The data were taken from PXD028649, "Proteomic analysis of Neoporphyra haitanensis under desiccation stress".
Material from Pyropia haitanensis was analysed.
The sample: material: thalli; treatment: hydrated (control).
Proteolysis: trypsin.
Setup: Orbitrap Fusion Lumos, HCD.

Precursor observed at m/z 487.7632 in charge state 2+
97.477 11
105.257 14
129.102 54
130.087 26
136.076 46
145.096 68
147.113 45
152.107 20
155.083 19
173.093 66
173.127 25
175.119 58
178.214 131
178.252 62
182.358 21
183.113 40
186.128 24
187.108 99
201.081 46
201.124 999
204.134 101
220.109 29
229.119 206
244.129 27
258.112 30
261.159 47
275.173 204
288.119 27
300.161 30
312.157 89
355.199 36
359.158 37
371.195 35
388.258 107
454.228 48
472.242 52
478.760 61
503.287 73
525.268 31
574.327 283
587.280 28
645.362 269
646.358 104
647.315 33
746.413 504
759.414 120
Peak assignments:
mz,ion
147.113,y1
204.134,y2
275.173,y3
388.258,y4
503.287,y5
574.327,y6
645.362,y7
746.413,y8
229.119,b2
472.242,b5
587.280,b6
129.102,y1-H2O
130.087,y1-NH3
187.108,y2-NH3
312.157,b3-H2O
454.228,b5-H2O
201.124,a2
478.760,parent-H2O 2+
145.096,TA-CO internal
155.083,TA-H2O internal
173.093,TA internal
244.129,TAA internal
258.112,AAD internal
359.158,TAAD internal
371.195,AADL internal
Peptide matches:
#1 DLTAADLAGK, probability 99%
Precursor mass error: +3.9 ppm
Share of listed intensity explained: 79%
Neutral mass: 973.512 Da
Order taken from the database: D1-L2